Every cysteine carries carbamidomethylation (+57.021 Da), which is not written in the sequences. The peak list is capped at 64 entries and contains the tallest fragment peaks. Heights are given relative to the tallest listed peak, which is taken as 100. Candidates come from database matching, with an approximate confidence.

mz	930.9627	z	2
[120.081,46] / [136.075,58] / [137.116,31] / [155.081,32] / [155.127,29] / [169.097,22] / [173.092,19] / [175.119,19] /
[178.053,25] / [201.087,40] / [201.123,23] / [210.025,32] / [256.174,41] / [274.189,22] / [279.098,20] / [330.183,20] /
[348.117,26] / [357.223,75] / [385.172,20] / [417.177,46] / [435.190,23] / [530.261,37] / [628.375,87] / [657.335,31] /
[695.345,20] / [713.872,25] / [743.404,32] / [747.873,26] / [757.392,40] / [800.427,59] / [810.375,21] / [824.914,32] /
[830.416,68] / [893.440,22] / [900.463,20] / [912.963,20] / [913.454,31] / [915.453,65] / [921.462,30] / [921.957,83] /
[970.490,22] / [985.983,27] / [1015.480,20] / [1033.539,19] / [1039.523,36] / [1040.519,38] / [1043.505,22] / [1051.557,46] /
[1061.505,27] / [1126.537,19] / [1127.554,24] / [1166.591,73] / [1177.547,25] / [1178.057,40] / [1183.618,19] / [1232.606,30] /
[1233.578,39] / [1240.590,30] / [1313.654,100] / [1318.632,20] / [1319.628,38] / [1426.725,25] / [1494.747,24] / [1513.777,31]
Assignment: EAFSLFDK(+8)DGDGTITTK(+8)
Match confidence: 0.99
Molecular formula: C69[13C]12H125N15[15N]4O30
Bond coverage: 13 of 16
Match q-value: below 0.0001
Protein: Calmodulin-1 (CALM1, P0DP23)
Order not fixed by the main ion series: E1-A2, G12-I14
Matched peaks:
ion	m/z
imm F	120.081
y1-H2O	137.116
y1	155.127
a2	173.092
b2	201.087
int SL	201.123
y2	256.174
y3	357.223
b4-H2O	417.177
b4	435.190
b5-H2O	530.261
y6	628.375
y12^2	657.335
b6	695.345
y13^2	713.872
y7	743.404
y14^2	757.392
y8	800.427
b7	810.375
y9	915.453
precursor-H2O^2	921.957
y10-H2O	1033.539
b9-H2O	1043.505
y10	1051.557
b9	1061.505
y11	1166.591
y12	1313.654
y13	1426.725
y14	1513.777

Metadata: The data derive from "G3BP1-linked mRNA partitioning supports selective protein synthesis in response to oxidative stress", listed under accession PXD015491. Sample source (organism): Homo sapiens. Conditions of this sample: strain: PC-3; material: cells; extract: streptavidin pull-down of APEX-biotinylated proteins; silac mix: light empty-vector APEX control and heavy APEX-G3BP1. Proteins were digested with trypsin. Fragmentation by HCD; spectra measured on Orbitrap Fusion Lumos.